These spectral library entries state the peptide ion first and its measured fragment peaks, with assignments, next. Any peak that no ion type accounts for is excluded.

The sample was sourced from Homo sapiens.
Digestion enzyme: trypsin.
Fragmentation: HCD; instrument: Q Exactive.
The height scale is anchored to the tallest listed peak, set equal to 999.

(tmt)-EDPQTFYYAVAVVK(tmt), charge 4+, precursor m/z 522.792
101.071  23 = imm Q
102.055  26 = imm E
120.081  479 = imm F
136.076  758 = imm Y
143.118  74 = internal-AV-28
171.113  81 = internal-AV
207.113  32 = internal-YA-28
221.128  54 = internal-TF-28
226.119  29 = internal-PQ
230.171  280 = whole tag
235.108  71 = internal-YA
249.123  55 = internal-TF
283.143  48 = internal-FY-28
299.141  109 = internal-YY-28
311.139  56 = internal-FY
327.133  79 = internal-YY
359.211  56 = b1
359.250  24 = y1-17
376.277  999 = y1
398.172  56 = internal-YYA
456.228  25 = b2-18
474.242  789 = b2
475.345  837 = y2
571.291  52 = b3
574.414  252 = y3
645.455  192 = y4
671.355  26 = a4
699.355  141 = b4
744.513  22 = y5
782.390  175 = b5-18
800.397  126 = b5
930.435  54 = b6-17
947.465  169 = b6
1092.515  25 = b7-18
1093.499  63 = b7-17
1110.526  116 = b7
Conf.: firm

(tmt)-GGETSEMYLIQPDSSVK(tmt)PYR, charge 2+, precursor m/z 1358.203
175.119  280 = y1
230.171  770 = whole tag
435.234  338 = y3
445.261  150 = a3
473.254  349 = b3
574.304  112 = b4
661.335  125 = b5
790.381  807 = b6
792.489  88 = y4
843.475  79 = internal-PDSSVK(tmt)
893.417  102 = a7
921.416  615 = b7
1048.595  77 = y7-17
1056.483  133 = a8
1065.626  999 = y7
1084.479  714 = b8
1169.566  74 = a9
1180.616  62 = b18-18^2
1197.567  735 = b9
1260.672  90 = y9-17
1277.712  895 = y9
1349.190  99 = prec-18^2
1349.676  319 = prec-17^2
1388.732  200 = y10-17
1405.746  411 = y10
1518.820  339 = y11
1650.756  113 = b13
1794.977  90 = y13
Conf.: firm